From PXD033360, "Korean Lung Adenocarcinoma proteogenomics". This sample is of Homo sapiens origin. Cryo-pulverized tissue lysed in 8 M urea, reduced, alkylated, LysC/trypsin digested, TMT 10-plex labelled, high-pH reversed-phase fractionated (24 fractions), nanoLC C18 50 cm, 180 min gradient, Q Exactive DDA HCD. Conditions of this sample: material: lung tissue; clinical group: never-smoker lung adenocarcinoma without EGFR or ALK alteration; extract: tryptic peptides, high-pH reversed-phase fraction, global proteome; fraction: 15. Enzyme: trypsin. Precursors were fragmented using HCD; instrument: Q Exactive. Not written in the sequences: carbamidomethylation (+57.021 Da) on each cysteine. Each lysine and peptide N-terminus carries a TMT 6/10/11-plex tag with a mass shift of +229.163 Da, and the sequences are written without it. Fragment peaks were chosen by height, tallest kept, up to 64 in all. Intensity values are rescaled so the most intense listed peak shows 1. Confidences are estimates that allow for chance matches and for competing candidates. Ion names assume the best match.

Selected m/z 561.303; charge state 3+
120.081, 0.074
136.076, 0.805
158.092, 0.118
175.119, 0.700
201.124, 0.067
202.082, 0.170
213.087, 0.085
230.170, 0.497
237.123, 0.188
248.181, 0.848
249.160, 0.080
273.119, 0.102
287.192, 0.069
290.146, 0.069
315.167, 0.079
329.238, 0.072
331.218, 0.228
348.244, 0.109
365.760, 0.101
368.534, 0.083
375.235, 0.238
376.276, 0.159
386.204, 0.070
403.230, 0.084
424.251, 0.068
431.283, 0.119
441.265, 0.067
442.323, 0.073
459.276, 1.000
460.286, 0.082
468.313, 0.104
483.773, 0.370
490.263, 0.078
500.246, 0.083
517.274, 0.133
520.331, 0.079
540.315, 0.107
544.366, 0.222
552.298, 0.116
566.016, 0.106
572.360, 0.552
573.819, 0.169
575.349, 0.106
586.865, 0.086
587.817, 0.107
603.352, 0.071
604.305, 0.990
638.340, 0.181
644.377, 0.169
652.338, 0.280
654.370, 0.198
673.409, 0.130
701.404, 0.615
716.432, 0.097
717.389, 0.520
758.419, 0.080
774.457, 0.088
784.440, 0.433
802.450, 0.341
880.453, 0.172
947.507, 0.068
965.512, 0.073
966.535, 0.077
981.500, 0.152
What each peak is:
m/z 175.119: y1 +R
m/z 290.146: y2 +D
m/z 403.230: y3 +L
m/z 517.274: y4 +N
m/z 604.305: y5 +S
m/z 717.389: y6 +I
m/z 880.453: y7 +Y
m/z 981.500: y8 +T
m/z 331.218: b1 +T
m/z 459.276: b2 +Q
m/z 572.360: b3 +L
m/z 701.404: b4 +E
m/z 802.450: b5 +T
m/z 965.512: b6 +Y
m/z 158.092: y1-NH3
m/z 273.119: y2-NH3
m/z 386.204: y3-NH3
m/z 500.246: y4-NH3
m/z 441.265: b2-H2O
m/z 784.440: b5-H2O
m/z 947.507: b6-H2O
m/z 431.283: a2
m/z 544.366: a3
m/z 673.409: a4
m/z 774.457: a5
m/z 201.124: int(IS)
m/z 202.082: int(SN)
m/z 315.167: int(ISN)
m/z 136.076: imm(Y)
m/z 230.170: intact tag
Call: TQLETYISNLDR - firm
Calculated monoisotopic mass: 1680.8886 Da; Cleavages seen: 11 of 11; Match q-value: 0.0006; Protein match: Polypeptide N-acetylgalactosaminyltransferase 4 (GALNT4, Q8N4A0); Protein's organism: Homo sapiens; Precursor neutral mass: 1680.887 Da